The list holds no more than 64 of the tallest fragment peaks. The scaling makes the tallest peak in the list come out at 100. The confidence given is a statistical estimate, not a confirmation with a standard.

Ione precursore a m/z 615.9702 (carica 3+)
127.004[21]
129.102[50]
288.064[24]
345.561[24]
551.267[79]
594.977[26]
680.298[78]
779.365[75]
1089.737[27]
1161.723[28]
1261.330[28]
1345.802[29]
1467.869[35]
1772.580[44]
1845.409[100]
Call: KLHEQLNGM[+15.9949]VETQM[+15.9949]R
Conf.: low, 60%
Runners-up: other (low, 40%)
Matched peaks:
ion	m/z
y4	551.267
y5	680.298
y6	779.365

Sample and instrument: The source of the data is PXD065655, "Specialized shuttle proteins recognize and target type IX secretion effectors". Sampled organism(s): Flavobacterium johnsoniae. Digestion: trypsin. MS used: Q Exactive Plus. Fragments with a clear isotope pattern were recalculated as singly charged ions.